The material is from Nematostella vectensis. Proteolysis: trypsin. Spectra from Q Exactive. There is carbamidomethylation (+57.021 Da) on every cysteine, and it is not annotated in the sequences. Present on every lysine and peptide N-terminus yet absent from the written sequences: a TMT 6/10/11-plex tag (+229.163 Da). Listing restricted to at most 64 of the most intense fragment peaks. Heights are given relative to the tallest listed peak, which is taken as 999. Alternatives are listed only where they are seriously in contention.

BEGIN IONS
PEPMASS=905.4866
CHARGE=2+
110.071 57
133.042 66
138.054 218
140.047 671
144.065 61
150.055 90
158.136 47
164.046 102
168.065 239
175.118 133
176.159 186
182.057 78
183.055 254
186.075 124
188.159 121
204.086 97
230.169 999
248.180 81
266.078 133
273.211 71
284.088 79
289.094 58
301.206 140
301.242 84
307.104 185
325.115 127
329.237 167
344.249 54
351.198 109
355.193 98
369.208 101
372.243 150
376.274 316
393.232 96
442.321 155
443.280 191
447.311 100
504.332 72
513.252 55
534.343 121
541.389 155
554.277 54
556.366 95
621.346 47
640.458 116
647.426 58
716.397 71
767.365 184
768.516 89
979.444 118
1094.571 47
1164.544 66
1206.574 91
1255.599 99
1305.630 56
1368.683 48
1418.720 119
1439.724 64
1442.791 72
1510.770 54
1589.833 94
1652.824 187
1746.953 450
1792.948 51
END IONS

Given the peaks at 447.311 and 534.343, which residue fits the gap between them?
Subtraction gives 87.032, which matches the residue mass of serine (S) (87.032).

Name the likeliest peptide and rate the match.
AAALCSACELSAK
Confidence: confident
Alternatives: nothing close

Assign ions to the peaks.
133.042 immonium C(cam), 230.169 cleaved tag, 273.211 a(1), 301.206 b(1), 344.249 a(2), 372.243 b(2), 376.274 y(1), 443.280 b(3), 447.311 y(2), 534.343 y(3), 556.366 b(4), 647.426 y(4), 716.397 b(5), 1094.571 y(8)

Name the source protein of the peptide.
Trafficking protein particle complex subunit 11 domain-containing protein (NEMVEDRAFT_v1g219293, A7SY06), residues 156 to 168.

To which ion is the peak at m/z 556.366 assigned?
m/z 556.366 is due to b(4), that is, the first 4 residues (AAAL), charge 1+.

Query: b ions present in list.
b1, b2, b3, b4 and b5.